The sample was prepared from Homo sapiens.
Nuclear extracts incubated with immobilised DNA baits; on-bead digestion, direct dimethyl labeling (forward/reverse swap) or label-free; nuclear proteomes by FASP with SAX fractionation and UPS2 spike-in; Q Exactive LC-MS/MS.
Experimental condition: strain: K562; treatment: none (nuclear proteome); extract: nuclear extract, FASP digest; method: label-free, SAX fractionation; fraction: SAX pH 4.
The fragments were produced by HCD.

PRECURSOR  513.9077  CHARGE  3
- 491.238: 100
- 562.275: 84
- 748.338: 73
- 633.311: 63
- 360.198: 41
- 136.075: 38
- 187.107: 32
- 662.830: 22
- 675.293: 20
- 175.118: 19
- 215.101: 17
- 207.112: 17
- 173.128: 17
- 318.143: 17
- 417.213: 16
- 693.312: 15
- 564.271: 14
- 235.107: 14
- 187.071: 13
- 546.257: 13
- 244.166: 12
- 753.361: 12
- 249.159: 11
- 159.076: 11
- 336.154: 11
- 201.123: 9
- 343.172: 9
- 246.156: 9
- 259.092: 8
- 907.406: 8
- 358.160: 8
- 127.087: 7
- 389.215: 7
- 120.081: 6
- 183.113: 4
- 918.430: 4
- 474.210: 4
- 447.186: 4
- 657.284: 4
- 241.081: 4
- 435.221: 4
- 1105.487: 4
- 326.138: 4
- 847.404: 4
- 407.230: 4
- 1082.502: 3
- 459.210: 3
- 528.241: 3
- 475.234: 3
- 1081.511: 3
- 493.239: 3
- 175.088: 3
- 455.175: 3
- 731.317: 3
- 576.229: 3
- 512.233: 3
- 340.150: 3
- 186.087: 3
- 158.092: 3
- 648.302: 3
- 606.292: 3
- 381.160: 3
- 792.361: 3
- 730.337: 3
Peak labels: {"136.075": "Imm-Y", "158.092": "y1-17", "159.076": "int DA-28", "173.128": "int TV-28", "175.118": "y1", "183.113": "int TV-18", "186.087": "int NA", "187.071": "int DA", "187.107": "int VD-28", "201.123": "int TV", "207.112": "a2", "215.101": "int VD", "235.107": "b2", "241.081": "int EE-18", "246.156": "y2", "259.092": "int EE", "318.143": "b3-18", "336.154": "b3", "340.150": "int VEE-18", "343.172": "y3-17", "358.160": "int VEE", "360.198": "y3", "407.230": "a4", "417.213": "b4-18", "435.221": "b4", "459.210": "int TVEE", "474.210": "y4-17", "491.238": "y4", "546.257": "b5-18", "562.275": "y5", "564.271": "b5", "633.311": "y6", "675.293": "b6-18", "693.312": "b6", "731.317": "y7-17", "748.338": "y7", "847.404": "y8", "907.406": "b8", "1105.487": "y10"}
Best match: YATVEEVDAAMNAR
Conf.: very high
Alternative assignments: none close
Precursor error: -1.5 ppm